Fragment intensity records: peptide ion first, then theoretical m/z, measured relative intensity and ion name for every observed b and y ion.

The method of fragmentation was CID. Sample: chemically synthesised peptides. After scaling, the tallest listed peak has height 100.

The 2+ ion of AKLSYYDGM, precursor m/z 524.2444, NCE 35
150.0583 2 y1
200.1394 35 b2
207.0798 25 y2
282.1630 5 b5++
313.2234 27 b3
322.1067 27 y3
363.6947 2 b6++
400.2554 67 b4
421.2082 10 b7++
449.7189 20 b8++
485.1701 83 y4
488.7259 43 y8++
563.3188 100 b5
648.2334 83 y5
726.3821 67 b6
735.2654 38 y6
841.4091 52 b7
848.3495 92 y7
898.4305 48 b8
976.4445 2 y8

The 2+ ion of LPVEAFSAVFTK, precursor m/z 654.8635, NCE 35
211.1441 4 b2
248.1605 4 y2
310.2125 4 b3
326.6869 1 y6++
395.2289 13 y3
439.2551 10 b4
494.2973 6 y4
510.2922 8 b5
549.7951 2 y10++
565.3344 7 y5
598.3215 100 y11++
744.3926 1 b7
799.4349 36 y7
815.4298 3 b8
870.4720 37 y8
914.4982 5 b9
999.5146 41 y9
1061.5667 2 b10
1098.5830 26 y10
1195.6357 4 y11

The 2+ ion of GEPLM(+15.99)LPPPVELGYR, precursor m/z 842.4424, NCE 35
508.2878 2 y4
514.2822 1 y9++
544.2436 5 b5
637.3304 2 y5
644.3419 1 y11++
657.3276 49 b6
749.4103 76 y13++
754.3804 4 b7
813.9316 4 y14++
833.4516 8 y7
930.5043 5 y8
1027.5571 100 y9
1047.5543 2 b10
1140.6411 12 y10
1287.6765 3 y11

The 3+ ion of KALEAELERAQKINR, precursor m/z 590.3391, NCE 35
442.2660 1 b4
443.2725 5 y7++
507.7938 3 y8++
520.7904 1 b9++
530.3409 1 y4
556.3090 1 b10++
564.3358 8 y9++
620.3383 2 b11++
628.8571 5 y10++
642.3457 1 b6
658.3995 1 y5
664.3757 31 y11++
684.3857 1 b12++
729.4366 32 y6
785.4390 69 y13++
797.9492 3 b14++
820.9576 100 y14++

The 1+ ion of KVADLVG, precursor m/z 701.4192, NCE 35
299.2078 6 b3
414.2347 22 b4
527.3188 40 b5
573.3243 2 y6
626.3872 100 b6

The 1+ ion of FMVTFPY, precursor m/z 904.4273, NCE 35
279.1162 6 b2
378.1846 16 b3
426.2024 7 y3
479.2323 2 b4
527.2500 21 y4
626.3184 100 y5
723.3535 25 b6
757.3589 2 y6

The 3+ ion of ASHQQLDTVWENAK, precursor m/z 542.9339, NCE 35
324.1610 15 y5++
332.1928 3 y3
333.1719 4 b6++
373.6952 5 y6++
390.6854 6 b7++
424.1939 7 b4
441.2092 13 b8++
461.2354 12 y4
481.7325 44 y8++
490.7434 62 b9++
552.2525 3 b5
583.7831 5 b10++
647.3148 100 y5
648.3044 37 b11++
665.3365 4 b6
666.3331 2 y11++
740.8444 3 b13++
746.3832 7 y6
780.3635 7 b7
847.4308 5 y7
881.4112 6 b8
962.4578 5 y8
980.4796 6 b9

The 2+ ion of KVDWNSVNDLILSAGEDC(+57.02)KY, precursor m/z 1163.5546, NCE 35
343.1976 2 b3
470.2068 30 y3
529.2769 7 b4
578.2712 14 y10++
585.2337 14 y4
586.2908 7 b10++
634.8132 7 y11++
643.3198 9 b5
692.3267 7 y12++
699.3748 9 b12++
714.2763 9 y5
730.3519 9 b6
749.3481 5 y13++
771.2978 36 y6
778.4094 9 b14++
798.8823 9 y14++
806.9201 9 b15++
829.4203 20 b7
842.3349 41 y7
871.4414 9 b16++
899.4198 9 y16++
929.3669 91 y8
943.4632 25 b8
992.4595 32 y17++
1008.9702 9 b18++
1042.4509 100 y9
1049.9729 11 y18++
1058.4901 55 b9
1073.0177 70 b19++
1099.5072 57 y19++
1155.5350 7 y10
1171.5742 7 b10
1268.6191 61 y11
1284.6583 77 b11
1383.6461 23 y12
1397.7423 59 b12
1484.7744 27 b13
1497.6890 36 y13
1555.8115 25 b14
1596.7574 11 y14
1612.8330 7 b15
1683.7894 23 y15
1741.8755 16 b16
1797.8324 9 y16
1856.9025 36 b17
1983.9116 20 y17

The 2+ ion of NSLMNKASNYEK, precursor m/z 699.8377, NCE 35
276.1554 11 y2
315.1663 1 b3
356.1690 2 y6++
420.2165 1 y7++
423.7105 1 b8++
439.2187 25 y3
446.2068 8 b4
477.2380 11 y8++
542.7582 9 y9++
553.2617 36 y4
560.2497 3 b5
562.2637 8 b10++
626.7850 7 b11++
640.2937 81 y5
642.8163 88 y11++
688.3447 40 b6
711.3308 100 y6
759.3818 36 b7
839.4258 3 y7
846.4138 17 b8
953.4687 40 y8
960.4567 10 b9
1084.5092 1 y9
1123.5200 27 b10
1252.5626 26 b11

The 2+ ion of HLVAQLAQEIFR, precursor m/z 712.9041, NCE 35
251.1503 40 b2
322.1874 9 y2
331.7029 31 b6++
350.2187 12 b3
421.2558 9 b4
435.2714 7 y3
438.7505 1 y7++
549.3143 10 b5
564.3140 11 y4
644.3746 3 y11++
662.3984 21 b6
692.3726 15 y5
733.4355 9 b7
763.4097 36 y6
861.4941 7 b8
876.4938 24 y7
990.5367 7 b9
1004.5524 23 y8
1075.5895 71 y9
1103.6207 9 b10
1174.6578 100 y10
1250.6892 5 b11
1287.7419 8 y11

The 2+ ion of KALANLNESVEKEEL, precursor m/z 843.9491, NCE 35
313.2234 2 b3
384.2605 6 b4
417.2162 2 y7++
481.7375 2 y8++
498.3035 6 b5
518.2820 16 y4
585.3117 2 b11++
595.3010 1 y10++
611.3875 12 b6
647.3246 12 y5
649.3591 5 b12++
687.8410 3 y12++
713.8804 49 b13++
725.4304 8 b7
744.3831 1 y13++
746.3931 5 y6
778.4017 100 b14++
779.9016 11 y14++
833.4251 10 y7
854.4730 8 b8
941.5051 7 b9
962.4677 5 y8
1040.5735 32 b10
1076.5106 11 y9
1169.6161 42 b11
1189.5947 7 y10
1297.7111 12 b12
1303.6376 11 y11
1374.6747 7 y12
1426.7537 2 b13
1487.7588 5 y13
1558.7959 5 y14

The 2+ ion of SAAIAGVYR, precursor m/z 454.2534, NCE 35
159.0764 12 b2
175.1190 5 y1
230.1135 25 b3
283.1583 1 y5++
338.1823 13 y2
339.7003 3 y6++
343.1976 47 b4
375.2189 16 y7++
410.7374 1 y8++
414.2347 53 b5
437.2507 10 y3
471.2562 4 b6
494.2722 91 y4
565.3093 100 y5
570.3246 9 b7
678.3933 22 y6
733.3879 3 b8
749.4304 30 y7

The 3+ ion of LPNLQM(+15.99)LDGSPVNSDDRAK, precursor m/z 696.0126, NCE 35
245.1426 9 y4++
325.1870 18 b3
346.1721 6 y6++
374.2510 21 y3
403.1936 15 y7++
438.2711 15 b4
489.2780 26 y4
501.2542 79 y9++
544.7702 12 y10++
566.3297 18 b5
573.2809 59 y11++
604.3049 15 y5
630.7944 26 y12++
687.3364 29 y13++
713.3651 24 b6
760.8541 50 y14++
805.3799 65 y7
824.8834 50 y15++
881.4254 47 y16++
904.4483 18 y8
934.9440 6 b17++
938.4469 100 y17++
941.4761 38 b8
970.4625 6 b18++
986.9733 29 y18++
998.4976 6 b9
1001.5010 32 y9
1085.5295 29 b10
1145.5546 9 y11
1281.6508 6 b12

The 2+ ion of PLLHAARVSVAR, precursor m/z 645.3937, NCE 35
211.1441 21 b2
246.1561 9 y2
302.1843 2 b6++
324.2282 12 b3
344.2166 9 y6++
345.2245 9 y3
379.7352 2 y7++
380.2348 5 b7++
415.2538 14 y8++
429.7690 2 b8++
432.2565 23 y4
461.2871 33 b4
473.2851 30 b9++
483.7832 29 y9++
522.8193 13 b10++
531.3250 69 y5
532.3242 44 b5
540.3253 24 y10++
558.3378 34 b11++
596.8673 18 y11++
603.3613 20 b6
687.4260 6 y6
758.4631 10 y7
759.4624 21 b7
829.5002 32 y8
858.5308 15 b8
945.5629 13 b9
966.5591 9 y9
1044.6312 23 b10
1079.6432 4 y10
1115.6683 100 b11